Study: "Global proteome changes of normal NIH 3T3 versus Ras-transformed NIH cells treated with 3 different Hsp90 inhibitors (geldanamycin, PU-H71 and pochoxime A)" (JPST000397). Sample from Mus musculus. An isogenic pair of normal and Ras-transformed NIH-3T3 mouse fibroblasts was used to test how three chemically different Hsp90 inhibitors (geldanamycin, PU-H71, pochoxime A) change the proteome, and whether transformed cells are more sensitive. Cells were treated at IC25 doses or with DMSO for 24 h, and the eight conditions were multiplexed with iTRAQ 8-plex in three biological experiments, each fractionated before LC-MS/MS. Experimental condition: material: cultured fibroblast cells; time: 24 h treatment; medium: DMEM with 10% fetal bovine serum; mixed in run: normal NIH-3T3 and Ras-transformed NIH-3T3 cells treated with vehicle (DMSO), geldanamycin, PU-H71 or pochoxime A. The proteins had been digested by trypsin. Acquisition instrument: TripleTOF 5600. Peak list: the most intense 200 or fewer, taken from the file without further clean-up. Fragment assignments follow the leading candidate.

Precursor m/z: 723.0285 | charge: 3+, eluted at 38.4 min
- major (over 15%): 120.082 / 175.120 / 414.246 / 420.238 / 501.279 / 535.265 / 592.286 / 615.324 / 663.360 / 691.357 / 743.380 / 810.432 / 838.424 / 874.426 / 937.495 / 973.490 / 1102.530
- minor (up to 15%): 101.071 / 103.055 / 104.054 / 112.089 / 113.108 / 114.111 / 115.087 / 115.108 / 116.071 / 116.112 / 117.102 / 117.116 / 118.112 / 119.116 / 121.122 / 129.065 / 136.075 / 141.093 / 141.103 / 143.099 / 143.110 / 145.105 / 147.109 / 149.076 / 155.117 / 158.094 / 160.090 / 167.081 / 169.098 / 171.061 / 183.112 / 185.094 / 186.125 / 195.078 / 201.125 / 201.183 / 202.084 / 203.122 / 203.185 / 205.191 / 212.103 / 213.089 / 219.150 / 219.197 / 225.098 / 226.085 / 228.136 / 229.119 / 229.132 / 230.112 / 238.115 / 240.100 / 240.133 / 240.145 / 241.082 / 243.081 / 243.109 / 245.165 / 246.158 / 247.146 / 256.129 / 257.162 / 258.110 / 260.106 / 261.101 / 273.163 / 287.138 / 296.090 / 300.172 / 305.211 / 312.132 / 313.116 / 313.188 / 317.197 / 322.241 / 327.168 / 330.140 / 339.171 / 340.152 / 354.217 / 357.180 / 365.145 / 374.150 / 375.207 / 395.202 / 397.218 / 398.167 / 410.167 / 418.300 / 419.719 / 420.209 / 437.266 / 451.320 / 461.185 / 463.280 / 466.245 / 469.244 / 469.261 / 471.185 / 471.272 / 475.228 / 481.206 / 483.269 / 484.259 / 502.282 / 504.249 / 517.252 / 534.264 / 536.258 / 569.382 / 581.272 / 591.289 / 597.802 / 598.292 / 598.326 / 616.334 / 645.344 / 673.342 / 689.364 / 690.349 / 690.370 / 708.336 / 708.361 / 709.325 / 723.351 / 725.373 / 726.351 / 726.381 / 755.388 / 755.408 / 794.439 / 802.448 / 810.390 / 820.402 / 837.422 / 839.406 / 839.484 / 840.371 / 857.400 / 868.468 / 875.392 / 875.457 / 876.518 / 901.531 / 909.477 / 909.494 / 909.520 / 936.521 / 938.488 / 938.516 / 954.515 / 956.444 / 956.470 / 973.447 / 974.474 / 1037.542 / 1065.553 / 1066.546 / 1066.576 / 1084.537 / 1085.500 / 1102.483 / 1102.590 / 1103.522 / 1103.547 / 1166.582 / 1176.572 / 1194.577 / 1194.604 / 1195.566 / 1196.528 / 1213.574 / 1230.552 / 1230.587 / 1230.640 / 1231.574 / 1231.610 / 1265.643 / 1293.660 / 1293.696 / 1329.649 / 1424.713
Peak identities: y1 = 175.120; y2 = 246.158; y3 = 317.197; y4 = 414.246; y5 = 501.279; y6 = 615.324; y7 = 743.380; y8 = 874.426; y9 = 973.490; y10 = 1102.530; y11 = 1230.587; y12 = 1329.649; b1 = 420.238; b2 = 535.265; b3 = 592.286; b4 = 691.357; b5 = 838.424; b6 = 937.495; b7 = 1065.553; b8 = 1194.604; b9 = 1293.660; b10 = 1424.713; y1-NH3 = 158.094; y2-NH3 = 229.132; y3-NH3 = 300.172; y4-NH3 = 397.218; y5-H2O = 483.269; y5-NH3 = 484.259; y6-NH3 = 598.292; y7-H2O = 725.373; y7-NH3 = 726.351; y8-NH3 = 857.400; y9-NH3 = 956.470; y10-H2O = 1084.537; y10-NH3 = 1085.500; y11-NH3 = 1213.574; b2-H2O = 517.252; b4-H2O = 673.342; b5-H2O = 820.402; b8-H2O = 1176.572; a4 = 663.360; a5 = 810.432; a6 = 909.494; int(PA-CO) = 141.103; int(SP-H2O) = 167.081; int(PA) = 169.098; int(SP) = 185.094; int(EV-CO) = 201.125; int(NS) = 202.084; int(VF-CO) = 219.150; int(VQ) = 228.136; int(EV) = 229.119; int(QE-CO) = 230.112; int(QE-H2O) = 240.100; int(PAA) = 240.133; int(QN) = 243.109; int(VF) = 247.146; int(SPA) = 256.129; int(QE) = 258.110; int(MQ) = 260.106; int(QNS-H2O) = 312.132; int(SPAA) = 327.168; int(QNS) = 330.140; int(VQE) = 357.180; int(MQN) = 374.150; int(MQNS) = 461.185; int(FVQE) = 504.249; Q immonium = 101.071; M immonium = 104.054; cleaved tag = 305.211; tag reporter = 113.108; tag reporter = 114.111; tag reporter = 115.108; tag reporter = 116.112; tag reporter = 117.102; tag reporter = 117.116; tag reporter = 118.112; tag reporter = 119.116; tag reporter = 121.122; y5 13C = 502.282; y7-H2O 13C = 726.381
Best match: (itraq8)-DDGVFVQEVMQNSPAAR
Match confidence: 99%
Modified residues: an iTRAQ 8-plex tag on the N-terminus
Monoisotopic mass: 2166.0682 Da
Precursor error: -2.1 ppm
Bonds covered: 16 of 16
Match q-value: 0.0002
Observed mass: 2166.064 Da